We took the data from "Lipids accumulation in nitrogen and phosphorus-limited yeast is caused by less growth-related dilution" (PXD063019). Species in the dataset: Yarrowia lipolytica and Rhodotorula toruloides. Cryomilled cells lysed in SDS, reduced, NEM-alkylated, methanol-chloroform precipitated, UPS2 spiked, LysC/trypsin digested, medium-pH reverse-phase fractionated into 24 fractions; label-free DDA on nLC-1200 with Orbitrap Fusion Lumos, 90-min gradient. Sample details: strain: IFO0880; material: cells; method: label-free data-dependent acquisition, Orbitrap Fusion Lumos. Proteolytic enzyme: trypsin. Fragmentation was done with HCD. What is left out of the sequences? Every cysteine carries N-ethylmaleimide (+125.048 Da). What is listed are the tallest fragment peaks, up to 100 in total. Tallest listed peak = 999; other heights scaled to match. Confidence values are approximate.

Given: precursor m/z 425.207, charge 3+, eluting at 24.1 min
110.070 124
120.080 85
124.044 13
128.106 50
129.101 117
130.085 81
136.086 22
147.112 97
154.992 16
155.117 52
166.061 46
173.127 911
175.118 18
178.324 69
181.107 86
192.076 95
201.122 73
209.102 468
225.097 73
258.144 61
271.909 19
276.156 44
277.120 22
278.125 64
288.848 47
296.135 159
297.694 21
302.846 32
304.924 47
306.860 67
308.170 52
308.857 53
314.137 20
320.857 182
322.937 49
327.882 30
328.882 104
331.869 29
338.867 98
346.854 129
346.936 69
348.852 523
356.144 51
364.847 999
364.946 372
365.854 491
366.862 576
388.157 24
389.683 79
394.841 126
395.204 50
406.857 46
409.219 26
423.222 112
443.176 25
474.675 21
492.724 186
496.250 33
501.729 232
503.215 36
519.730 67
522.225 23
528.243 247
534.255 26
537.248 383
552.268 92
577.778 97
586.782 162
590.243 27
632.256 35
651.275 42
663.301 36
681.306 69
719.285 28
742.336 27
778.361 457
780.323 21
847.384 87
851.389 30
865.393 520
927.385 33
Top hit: TVAHSPEEFEK
Certainty: secure
Modifications: none
Chemical formula: C56H84N14O20
Calculated mass: 1272.5986 Da
Share of listed intensity explained: 54%
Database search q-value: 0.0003
Taxon: Rhodotorula toruloides
Observed mass: 1272.599 Da
Fragment ions:
y1	147.112
y2	276.156
y3	423.222
y4	552.268
y5	681.306
y6	778.361
y6++	389.683
y7	865.393
y8++	501.729
y9++	537.248
y10++	586.782
b2	201.122
b4	409.219
b5	496.250
b8	851.389
y1-H2O	129.101
y1-NH3	130.085
y2-H2O	258.144
y4-H2O	534.255
y5-H2O	663.301
y7-H2O	847.384
y8-H2O++	492.724
y9-H2O++	528.243
y10-H2O++	577.778
a2	173.127
int. AH-CO	181.107
int. AH	209.102
int. HS	225.097
int. EF	277.120
int. AHS-H2O	278.125
int. AHS	296.135
int. VAH	308.170
int. PEE	356.144
int. VAHS	395.204
int. SPEE	443.176
int. PEEF	503.215
int. PEEFE	632.256
immonium H	110.070
immonium F	120.080